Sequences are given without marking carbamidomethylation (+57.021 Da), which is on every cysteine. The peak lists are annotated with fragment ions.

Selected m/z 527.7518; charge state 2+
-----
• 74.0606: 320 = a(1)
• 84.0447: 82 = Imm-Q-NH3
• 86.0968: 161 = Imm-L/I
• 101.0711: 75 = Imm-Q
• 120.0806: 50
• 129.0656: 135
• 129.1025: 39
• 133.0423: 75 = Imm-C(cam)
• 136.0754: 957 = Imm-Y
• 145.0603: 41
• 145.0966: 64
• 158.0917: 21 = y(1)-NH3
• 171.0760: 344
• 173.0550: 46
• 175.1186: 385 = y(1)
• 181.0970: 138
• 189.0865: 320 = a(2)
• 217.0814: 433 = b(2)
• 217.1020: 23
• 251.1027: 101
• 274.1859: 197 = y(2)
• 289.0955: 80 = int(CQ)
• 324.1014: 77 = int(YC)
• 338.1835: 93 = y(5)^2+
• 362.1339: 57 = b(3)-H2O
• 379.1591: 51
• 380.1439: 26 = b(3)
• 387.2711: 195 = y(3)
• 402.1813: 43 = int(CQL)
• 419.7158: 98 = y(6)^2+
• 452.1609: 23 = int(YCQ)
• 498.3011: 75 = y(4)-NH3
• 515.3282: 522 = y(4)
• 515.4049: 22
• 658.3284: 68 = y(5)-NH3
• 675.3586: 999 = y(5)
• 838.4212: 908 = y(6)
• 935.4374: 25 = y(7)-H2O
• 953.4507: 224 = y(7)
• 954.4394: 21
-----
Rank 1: TDYCQLVR
How sure: 0.99
Elemental formula: C44H71N13O15S
Calculated monoisotopic mass: 1053.4913 Da
Explained intensity: 86%
Bond coverage: 7 of 7
From protein: Fibrillin-1 (FBN1, P35555)
Protein's organism: Homo sapiens
Observed mass: 1053.489 Da
Residues the ladder does not order: none

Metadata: Source species: Homo sapiens. Sample conditions: material: lung tissue; clinical group: lung adenocarcinoma tumor; method: nanoLC-MS/MS, Q Exactive Plus, data-dependent, label-free. Fragmentation used: HCD.